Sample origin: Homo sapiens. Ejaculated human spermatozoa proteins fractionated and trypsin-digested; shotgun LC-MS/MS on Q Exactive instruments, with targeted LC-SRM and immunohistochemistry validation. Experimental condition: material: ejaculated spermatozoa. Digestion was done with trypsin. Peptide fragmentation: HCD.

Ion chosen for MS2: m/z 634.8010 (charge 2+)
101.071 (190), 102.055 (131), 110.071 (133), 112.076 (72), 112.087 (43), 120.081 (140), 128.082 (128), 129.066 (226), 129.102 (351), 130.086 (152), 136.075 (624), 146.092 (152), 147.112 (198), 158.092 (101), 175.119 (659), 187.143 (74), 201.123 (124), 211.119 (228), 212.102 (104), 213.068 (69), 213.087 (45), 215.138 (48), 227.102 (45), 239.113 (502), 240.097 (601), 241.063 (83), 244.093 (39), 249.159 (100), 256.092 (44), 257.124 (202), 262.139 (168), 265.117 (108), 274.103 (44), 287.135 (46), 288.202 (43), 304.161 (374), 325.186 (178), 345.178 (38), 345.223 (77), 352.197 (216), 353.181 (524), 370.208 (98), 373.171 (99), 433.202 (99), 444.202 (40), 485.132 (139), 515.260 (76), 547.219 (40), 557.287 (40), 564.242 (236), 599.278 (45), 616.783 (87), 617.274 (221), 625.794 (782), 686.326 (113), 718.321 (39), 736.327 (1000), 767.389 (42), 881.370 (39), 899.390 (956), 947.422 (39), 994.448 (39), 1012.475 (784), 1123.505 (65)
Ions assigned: 175.119 is y1 +R, 304.161 is y2 +E, 433.202 is y3 +E, 564.242 is y4 +M, 736.327 is y6 +TA, 899.390 is y7 +Y, 1012.475 is y8 +L, 257.124 is b2 +QQ, 370.208 is b3 +L, 158.092 is y1-NH3, 287.135 is y2-NH3, 547.219 is y4-NH3, 617.274 is y5-H2O, 718.321 is y6-H2O, 1123.505 is y9-NH3, 239.113 is b2-H2O, 240.097 is b2-NH3, 352.197 is b3-H2O, 353.181 is b3-NH3, 515.260 is b4-H2O, 947.422 is b8-H2O, 101.071 is a1, 625.794 is p-H2O^2, 265.117 is int. YT, 102.055 is imm(E), 112.087 is imm(R-NH3), 136.075 is imm(Y)
Proposed sequence: QQLYTAMEER
Confidence: confident
Chemical formula: C53H85N15O19S
Error: +0.6 ppm
Intensity explained: 70%
Cleavages seen: 7 of 9
Protein's organism: Homo sapiens